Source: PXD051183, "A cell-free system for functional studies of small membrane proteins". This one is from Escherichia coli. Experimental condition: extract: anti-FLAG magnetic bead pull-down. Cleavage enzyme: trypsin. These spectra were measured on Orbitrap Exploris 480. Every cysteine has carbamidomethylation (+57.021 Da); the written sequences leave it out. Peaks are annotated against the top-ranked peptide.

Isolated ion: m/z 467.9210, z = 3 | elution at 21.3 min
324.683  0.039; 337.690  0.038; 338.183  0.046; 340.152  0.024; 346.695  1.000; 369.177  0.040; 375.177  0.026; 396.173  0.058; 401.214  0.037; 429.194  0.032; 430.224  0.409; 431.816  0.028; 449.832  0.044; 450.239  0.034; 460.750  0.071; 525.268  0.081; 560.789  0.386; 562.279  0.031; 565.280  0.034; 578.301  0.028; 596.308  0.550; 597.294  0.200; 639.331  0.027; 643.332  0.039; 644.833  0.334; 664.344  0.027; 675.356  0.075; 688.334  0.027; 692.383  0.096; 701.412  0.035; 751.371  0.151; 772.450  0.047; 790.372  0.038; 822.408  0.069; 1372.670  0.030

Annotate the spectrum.
y5 2+ = 346.70; y10 2+ = 596.31; y11 3+ = 430.22; y9 2+ = 560.79; y11 2+ = 644.83; y5 = 692.38; y8 2+ = 525.27; y5-NH3 = 675.36; y7 2+ = 460.75; y5-NH3 2+ = 338.18; int. PAAE = 369.18; y5-H2O 2+ = 337.69; int. AEID = 429.19; y4-NH3 = 578.30

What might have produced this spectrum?
1) LPAAEIDPTYRR (secure)